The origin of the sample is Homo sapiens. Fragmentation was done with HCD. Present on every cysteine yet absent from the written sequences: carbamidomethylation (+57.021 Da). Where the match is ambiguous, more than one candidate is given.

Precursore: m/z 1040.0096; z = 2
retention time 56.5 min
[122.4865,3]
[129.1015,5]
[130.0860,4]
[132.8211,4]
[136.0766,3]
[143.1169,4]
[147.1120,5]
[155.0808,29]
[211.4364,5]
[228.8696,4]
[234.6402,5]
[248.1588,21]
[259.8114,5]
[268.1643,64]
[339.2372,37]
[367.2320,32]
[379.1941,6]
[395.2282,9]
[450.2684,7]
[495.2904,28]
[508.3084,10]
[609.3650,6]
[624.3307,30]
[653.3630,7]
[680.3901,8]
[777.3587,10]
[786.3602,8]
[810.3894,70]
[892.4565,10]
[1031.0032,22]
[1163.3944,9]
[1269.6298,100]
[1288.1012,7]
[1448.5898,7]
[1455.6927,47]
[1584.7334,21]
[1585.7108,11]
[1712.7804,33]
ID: PGLVQEGEPFSEEATLFTK
Confidence in the match: 90%
Mass error: -7.8 ppm | Organism: Homo sapiens | Measured neutral mass: 2078.005 Da
Ions assigned:
- 129.1015: y1-H2O
- 130.0860: y1-NH3
- 147.1120: y1
- 155.0808: b2
- 248.1588: y2
- 268.1643: b3
- 339.2372: a4
- 367.2320: b4
- 395.2282: y3
- 495.2904: b5
- 508.3084: y4
- 624.3307: b6
- 680.3901: y6
- 810.3894: b8
- 1031.0032: parent-H2O(2+)
- 1269.6298: y11
- 1455.6927: y13
- 1584.7334: y14
- 1712.7804: y15